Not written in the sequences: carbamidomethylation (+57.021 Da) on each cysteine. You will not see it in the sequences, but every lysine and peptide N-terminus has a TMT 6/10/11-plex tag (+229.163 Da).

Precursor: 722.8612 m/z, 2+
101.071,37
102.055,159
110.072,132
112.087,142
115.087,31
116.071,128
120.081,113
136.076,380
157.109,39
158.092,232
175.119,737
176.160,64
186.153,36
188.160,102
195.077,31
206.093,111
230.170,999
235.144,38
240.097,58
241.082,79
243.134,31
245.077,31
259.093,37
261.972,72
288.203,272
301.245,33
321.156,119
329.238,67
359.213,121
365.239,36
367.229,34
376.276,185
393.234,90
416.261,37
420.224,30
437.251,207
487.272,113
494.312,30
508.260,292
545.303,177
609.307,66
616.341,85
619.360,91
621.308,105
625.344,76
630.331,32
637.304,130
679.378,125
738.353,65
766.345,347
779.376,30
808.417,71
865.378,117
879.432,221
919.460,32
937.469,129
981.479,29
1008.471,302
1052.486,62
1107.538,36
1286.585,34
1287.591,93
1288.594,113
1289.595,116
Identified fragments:
* 230.170 = tag ion
* 175.119 = y1
* 136.076 = Imm-Y
* 766.345 = b4
* 1008.471 = b6
* 508.260 = b2
* 158.092 = y1-NH3
* 879.432 = b5
* 437.251 = y3
* 102.055 = Imm-E
* 112.087 = Imm-R-NH3
* 637.304 = b3
* 937.469 = y7
* 679.378 = y5
* 321.156 = y2-NH3
* 393.234 = b1
* 241.082 = int. EE-H2O
* 808.417 = y6
* 609.307 = a3
* 738.353 = a4
* 1052.486 = y8
* 157.109 = y1-H2O
* 259.093 = int. EE
* 1107.538 = b7
* 365.239 = a1
* 919.460 = y7-H2O
* 245.077 = int. DE
* 243.134 = int. EI
* 420.224 = y3-NH3
Proposed peptides:
- YDEEIEVYR, probability 0.99
Modifications: only the fixed ones; Formula: C62[13C]4H98N13[15N]O22; Mass error: -0.4 ppm; Share of listed intensity explained: 64%; Protein: Transmembrane protein 201 (Tmem201, A2A8U2); Location: 146-154; Observed mass: 1443.708 Da; Stretches of unproven order: none

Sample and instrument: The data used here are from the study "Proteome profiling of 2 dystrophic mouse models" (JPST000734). organism=Mus musculus. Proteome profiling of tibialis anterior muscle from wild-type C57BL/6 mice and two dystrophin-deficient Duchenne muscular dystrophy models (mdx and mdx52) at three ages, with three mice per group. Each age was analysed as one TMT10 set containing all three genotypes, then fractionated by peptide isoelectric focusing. Experimental condition: strain: C57BL/6 background; material: tibialis anterior muscle; health: mixed: healthy and Duchenne muscular dystrophy models; time: 80 weeks of age; multiplexed genotypes: wild type, mdx, mdx52 (3 mice each); fraction: IEF fraction 15. Proteolysis: trypsin. Mass spectrometer Q Exactive, fragmentation HCD.